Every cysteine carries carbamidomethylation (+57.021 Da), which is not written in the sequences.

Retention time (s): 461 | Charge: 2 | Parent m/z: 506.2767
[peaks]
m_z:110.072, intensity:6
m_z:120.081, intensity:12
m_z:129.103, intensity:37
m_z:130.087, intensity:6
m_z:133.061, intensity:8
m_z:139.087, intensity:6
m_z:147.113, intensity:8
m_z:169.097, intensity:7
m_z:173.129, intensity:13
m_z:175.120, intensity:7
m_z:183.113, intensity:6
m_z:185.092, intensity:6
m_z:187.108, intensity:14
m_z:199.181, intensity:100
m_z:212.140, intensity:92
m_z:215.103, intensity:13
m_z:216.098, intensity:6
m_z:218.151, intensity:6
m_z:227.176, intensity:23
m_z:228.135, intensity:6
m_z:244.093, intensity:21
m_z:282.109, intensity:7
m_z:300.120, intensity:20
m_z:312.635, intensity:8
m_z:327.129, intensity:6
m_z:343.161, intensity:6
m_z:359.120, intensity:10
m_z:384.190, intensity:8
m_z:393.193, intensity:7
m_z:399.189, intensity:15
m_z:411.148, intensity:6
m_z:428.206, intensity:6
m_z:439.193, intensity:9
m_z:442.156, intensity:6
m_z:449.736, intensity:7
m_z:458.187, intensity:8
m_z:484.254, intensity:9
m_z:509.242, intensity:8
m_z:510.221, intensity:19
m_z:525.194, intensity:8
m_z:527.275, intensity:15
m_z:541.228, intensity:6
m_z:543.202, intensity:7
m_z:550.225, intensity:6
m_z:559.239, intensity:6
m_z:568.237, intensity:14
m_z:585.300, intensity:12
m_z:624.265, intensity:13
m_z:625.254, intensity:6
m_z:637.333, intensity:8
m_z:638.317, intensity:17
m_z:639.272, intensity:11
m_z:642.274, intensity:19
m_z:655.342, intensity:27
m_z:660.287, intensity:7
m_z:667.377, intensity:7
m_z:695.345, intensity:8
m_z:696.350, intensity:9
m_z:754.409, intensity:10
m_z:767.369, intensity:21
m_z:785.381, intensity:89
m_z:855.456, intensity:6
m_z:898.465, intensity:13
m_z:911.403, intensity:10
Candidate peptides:
1. LIEATHEAK	99%
Theoretical neutral mass: 1010.5397 Da | Precursor mass error: -0.8 ppm | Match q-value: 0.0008 | Protein: Glyoxylate reductase/hydroxypyruvate reductase (grhprb, F1QYH7) | Observed mass: 1010.539 Da
What each peak is: a2 at 199.181; y7 at 785.381; y1-H2O at 129.103; b2 at 227.176; y7-H2O at 767.369; y8 at 898.465; y5 at 585.300; internal EATH at 439.193; y4 at 484.254; y1 at 147.113; y7-H2O++ at 384.190; y8++ at 449.736; y7++ at 393.193; y1-NH3 at 130.087; y2 at 218.151; imm. H at 110.072

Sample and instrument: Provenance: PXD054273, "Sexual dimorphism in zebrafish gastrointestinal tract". This sample is of Danio rerio origin. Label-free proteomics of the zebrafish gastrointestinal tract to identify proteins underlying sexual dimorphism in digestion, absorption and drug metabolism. Sample conditions: material: gastrointestinal tract. Digest: trypsin. Instrument used: Q Exactive HF. Fragmentation used: HCD.